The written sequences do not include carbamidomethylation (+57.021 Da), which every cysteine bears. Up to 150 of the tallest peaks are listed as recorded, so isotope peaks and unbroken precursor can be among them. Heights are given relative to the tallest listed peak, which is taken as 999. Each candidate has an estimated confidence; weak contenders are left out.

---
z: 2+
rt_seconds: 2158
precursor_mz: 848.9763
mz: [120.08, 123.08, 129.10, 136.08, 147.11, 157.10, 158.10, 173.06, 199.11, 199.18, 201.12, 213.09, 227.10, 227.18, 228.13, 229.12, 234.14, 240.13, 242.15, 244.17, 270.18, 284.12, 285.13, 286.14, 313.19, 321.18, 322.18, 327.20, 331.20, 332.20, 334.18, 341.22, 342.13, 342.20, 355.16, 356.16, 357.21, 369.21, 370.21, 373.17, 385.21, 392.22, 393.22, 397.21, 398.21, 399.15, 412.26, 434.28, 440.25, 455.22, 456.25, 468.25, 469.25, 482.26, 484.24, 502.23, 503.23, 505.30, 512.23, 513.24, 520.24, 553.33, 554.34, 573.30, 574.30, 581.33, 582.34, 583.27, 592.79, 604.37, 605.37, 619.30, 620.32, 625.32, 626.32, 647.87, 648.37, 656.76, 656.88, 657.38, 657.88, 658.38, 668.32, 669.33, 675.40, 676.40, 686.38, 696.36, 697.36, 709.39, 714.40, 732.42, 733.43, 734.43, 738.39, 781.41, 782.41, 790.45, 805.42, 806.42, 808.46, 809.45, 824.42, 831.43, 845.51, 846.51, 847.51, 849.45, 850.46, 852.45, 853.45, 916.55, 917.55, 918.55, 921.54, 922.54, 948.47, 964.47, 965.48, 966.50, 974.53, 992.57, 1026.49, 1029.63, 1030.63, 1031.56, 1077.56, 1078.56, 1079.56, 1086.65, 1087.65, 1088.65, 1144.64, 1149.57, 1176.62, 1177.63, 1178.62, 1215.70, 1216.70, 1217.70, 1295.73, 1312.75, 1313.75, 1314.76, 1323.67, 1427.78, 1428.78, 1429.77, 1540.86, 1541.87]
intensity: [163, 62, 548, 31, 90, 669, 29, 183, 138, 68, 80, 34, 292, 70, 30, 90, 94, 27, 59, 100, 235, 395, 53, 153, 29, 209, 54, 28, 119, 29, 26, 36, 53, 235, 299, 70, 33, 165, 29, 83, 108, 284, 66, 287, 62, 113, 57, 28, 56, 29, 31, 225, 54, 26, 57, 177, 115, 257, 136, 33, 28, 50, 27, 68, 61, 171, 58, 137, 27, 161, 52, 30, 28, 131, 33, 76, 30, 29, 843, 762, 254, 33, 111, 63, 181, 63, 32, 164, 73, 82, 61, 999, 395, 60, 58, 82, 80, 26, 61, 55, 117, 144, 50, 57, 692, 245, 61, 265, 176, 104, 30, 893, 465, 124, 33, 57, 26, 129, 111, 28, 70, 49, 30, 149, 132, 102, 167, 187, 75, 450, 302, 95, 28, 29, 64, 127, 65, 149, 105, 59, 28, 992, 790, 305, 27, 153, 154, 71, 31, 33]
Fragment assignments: 732.42 [y8] | 1312.75 [y14] | 916.55 [y10] | 656.88 [y14^2] | 1313.75 [y14+i] | 657.38 [y14^2+i] | 845.51 [y9] | 157.10 [b1] | 129.10 [a1] | 917.55 [y10+i] | 1086.65 [y12] | 284.12 [internal PEG] | 733.43 [y8+i] | 1314.76 [y14+2i] | 1087.65 [y12+i] | 227.10 [internal PE] | 397.21 [internal PEGL] | 392.22 [y4] | 505.30 [y5] | 657.88 [y14^2+2i] | 846.51 [y9+i] | 270.18 [b2] | 468.25 [internal PEGLA] | 321.18 [y3] | 675.40 [y7] | 581.33 [internal PEGLAL] | 604.37 [y6] | 1428.78 [y15+i] | 1427.78 [y15] | 1029.63 [y11] | 1215.70 [y13] | 199.11 [internal PE-28] | 1030.63 [y11+i] | 918.55 [y10+2i] | 399.15 [internal DPEG] | 668.32 [b6] | 385.21 [b3] | 1216.70 [y13+i] | 852.45 [b8] | 1088.65 [y12+2i] | 234.14 [y2] | 147.11 [y1] | 229.12 [internal LD] | 781.41 [b7] | 782.41 [b7+i] | 201.12 [internal LD-28] | 647.87 [y14-18^2] | 1429.77 [y15+2i] | 393.22 [y4+i] | 669.33 [b6+i] | 676.40 [y7+i] | 398.21 [internal PEGL+i] | 847.51 [y9+2i] | 714.40 [y15^2] | 734.43 [y8+2i] | 1217.70 [y13+2i] | 242.15 [internal GLA] | 469.25 [internal PEGLA+i] | 322.18 [y3+i] | 342.13 [internal DPE] | 285.13 [internal PEG+i] | 213.09 [internal DP] | 658.38 [y14^2+3i] | 1541.87 [y16+i] | 357.21 [a3] | 1540.86 [y16] | 228.13 [internal GAV] | 648.37 [y14-18^2+i] | 853.45 [b8+i] | 158.10 [b1+i] | 455.22 [internal LDPE] | 313.19 [internal ALGA] | 1295.73 [y14-17] | 482.26 [b4]
Best match: [Carbamyl]-ILDPEGLALGAVIASSK [confident]
Molecular formula: C75H129N19O25
Theoretical neutral mass: 1695.9407 Da
Error: -1.6 ppm
Matched intensity: 72%
Measured neutral mass: 1695.938 Da
Order taken from the database: none

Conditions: Sample source (organism): Homo sapiens. Recorded for this sample: run type: fraction series; strain: HEK293; material: cells; fraction: 03. Proteolysis: trypsin. Fragmentation used: HCD.